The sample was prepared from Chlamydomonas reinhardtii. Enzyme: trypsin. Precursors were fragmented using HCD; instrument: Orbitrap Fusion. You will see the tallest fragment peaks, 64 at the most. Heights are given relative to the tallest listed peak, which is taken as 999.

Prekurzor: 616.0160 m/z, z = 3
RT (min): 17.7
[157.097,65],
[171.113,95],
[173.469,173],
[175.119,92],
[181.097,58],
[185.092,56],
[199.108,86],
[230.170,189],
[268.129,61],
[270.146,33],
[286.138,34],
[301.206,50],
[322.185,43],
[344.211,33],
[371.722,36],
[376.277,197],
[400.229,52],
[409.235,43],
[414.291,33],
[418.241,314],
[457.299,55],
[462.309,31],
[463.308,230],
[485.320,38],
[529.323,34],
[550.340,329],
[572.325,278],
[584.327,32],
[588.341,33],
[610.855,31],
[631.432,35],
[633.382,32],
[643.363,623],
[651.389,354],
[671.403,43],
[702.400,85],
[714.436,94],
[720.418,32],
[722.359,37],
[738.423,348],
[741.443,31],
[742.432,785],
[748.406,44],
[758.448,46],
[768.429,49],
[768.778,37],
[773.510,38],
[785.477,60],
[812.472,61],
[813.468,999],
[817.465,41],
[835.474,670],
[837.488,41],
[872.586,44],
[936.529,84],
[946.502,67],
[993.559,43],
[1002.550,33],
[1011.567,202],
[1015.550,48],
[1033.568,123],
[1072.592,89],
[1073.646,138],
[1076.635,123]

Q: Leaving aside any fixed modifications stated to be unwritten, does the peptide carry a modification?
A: Yes - a TMT 6/10/11-plex tag on the N-terminus and a TMT 6/10/11-plex tag on K14.

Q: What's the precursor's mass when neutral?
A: Evaluating 3 × (m/z − 1.00728) gives 1845.026 Da.

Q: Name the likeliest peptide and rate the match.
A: [TMT6plex]-NLDAVAPTPSTSSK[TMT6plex] - very strong, 99%

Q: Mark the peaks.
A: 813.468 b6 | 742.432 b5 | 835.474 y6 | 643.363 b4 | 651.389 y4 | 738.423 y5 | 550.340 y3 | 418.241 y6(2+) | 572.325 b3 | 463.308 y2 | 1011.567 b8 | 376.277 y1 | 230.170 cleaved tag | 1033.568 y8 | 171.113 internal AV | 714.436 a5 | 199.108 internal PT | 936.529 y7 | 157.097 internal PS-CO | 785.477 a6 | 181.097 internal PT-H2O | 185.092 internal PS | 457.299 b2 | 409.235 y6-H2O(2+) | 993.559 b8-H2O | 817.465 y6-H2O | 286.138 internal DAV | 344.211 b1 | 270.146 internal APT | 720.418 y5-H2O | 633.382 y4-H2O

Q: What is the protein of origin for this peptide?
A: Nuclear gene (Q39605), residues 11 to 24.